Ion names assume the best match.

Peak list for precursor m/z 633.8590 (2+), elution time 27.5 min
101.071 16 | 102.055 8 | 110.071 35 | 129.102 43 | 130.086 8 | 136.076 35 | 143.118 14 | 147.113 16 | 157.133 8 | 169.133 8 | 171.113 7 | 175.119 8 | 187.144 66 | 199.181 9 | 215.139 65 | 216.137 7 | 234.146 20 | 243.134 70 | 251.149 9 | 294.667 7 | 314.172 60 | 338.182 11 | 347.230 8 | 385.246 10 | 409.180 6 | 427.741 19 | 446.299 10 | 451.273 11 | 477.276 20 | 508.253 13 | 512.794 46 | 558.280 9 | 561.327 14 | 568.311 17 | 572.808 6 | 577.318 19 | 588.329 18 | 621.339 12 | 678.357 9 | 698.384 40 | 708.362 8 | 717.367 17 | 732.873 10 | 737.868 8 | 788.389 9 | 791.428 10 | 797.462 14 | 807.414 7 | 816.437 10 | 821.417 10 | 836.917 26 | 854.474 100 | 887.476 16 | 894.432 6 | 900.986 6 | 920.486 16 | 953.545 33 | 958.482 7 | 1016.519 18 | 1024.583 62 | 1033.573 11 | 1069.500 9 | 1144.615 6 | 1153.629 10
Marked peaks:
102.055 → immonium E
110.071 → immonium H
129.102 → y1-H2O
130.086 → y1-NH3
143.118 → AV-CO internal
147.113 → y1
171.113 → AV internal
215.139 → a2
216.137 → y2-H2O
234.146 → y2
243.134 → b2
314.172 → b3
347.230 → y3
427.741 → y8++
446.299 → y4
477.276 → y9++
512.794 → y10++
561.327 → y5
568.311 → y11-H2O++
577.318 → y11++
698.384 → y6
797.462 → y7
821.417 → b8
854.474 → y8
920.486 → b9
953.545 → y9
1024.583 → y10
1033.573 → b10
1153.629 → y11
Suggested sequence: LEAVGVHDVLSK (prob. 0.99)
Share of listed intensity explained: 64%
Protein: Small ribosomal subunit protein uS5 (rpsE, F0RF09)
Organism: Cellulophaga lytica
Observed mass: 1265.703 Da
Residues whose order the peaks leave open: none

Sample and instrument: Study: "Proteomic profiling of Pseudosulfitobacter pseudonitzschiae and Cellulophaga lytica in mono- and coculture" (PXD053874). Organisms in this study: Cellulophaga lytica and Pseudosulfitobacter pseudonitzschiae. Sample conditions: material: cells from agar colonies; medium: RMAR agar (1.2% agar). The protease here was trypsin. Instrument = Orbitrap Exploris 480; fragmentation = HCD.